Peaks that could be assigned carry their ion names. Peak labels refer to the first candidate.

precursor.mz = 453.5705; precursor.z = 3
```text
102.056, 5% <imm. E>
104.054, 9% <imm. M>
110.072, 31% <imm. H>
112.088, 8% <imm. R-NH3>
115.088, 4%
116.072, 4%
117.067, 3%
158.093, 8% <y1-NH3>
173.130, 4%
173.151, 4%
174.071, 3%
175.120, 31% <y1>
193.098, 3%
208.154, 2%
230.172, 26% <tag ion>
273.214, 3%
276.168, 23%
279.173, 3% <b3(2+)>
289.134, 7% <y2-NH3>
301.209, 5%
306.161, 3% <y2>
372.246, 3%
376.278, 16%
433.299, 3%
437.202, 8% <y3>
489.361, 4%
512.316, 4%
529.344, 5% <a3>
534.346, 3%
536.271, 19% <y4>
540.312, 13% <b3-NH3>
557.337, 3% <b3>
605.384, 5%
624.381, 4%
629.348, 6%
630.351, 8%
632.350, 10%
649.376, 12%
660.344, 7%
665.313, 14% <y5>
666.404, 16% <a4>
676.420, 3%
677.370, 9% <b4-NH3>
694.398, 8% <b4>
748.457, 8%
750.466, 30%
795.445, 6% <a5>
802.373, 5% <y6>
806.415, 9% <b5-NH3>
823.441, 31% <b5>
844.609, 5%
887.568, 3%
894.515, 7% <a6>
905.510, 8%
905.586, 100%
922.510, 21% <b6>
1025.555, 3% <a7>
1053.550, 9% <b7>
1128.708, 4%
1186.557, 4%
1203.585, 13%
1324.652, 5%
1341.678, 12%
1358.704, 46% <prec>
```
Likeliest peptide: [TMT6plex]-RGNHEVMMR (confidence 99%)
Calculated mass: 1357.6910 Da; Intensity explained: 52%; Bond coverage: 6 of 8; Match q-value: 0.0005; From protein: Aconitate hydratase (acnA, Q0K8F1); Protein's organism: Cupriavidus necator; Measured neutral mass: 1357.690 Da; Order taken from the database: R1-N3

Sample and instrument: Derived from Cupriavidus necator H16. The sample: strain: H16; material: cells. Peptides were produced with trypsin as the protease. Which instrument? Q Exactive. Where isotope peaks gave a fragment's charge, it was converted to its singly charged m/z.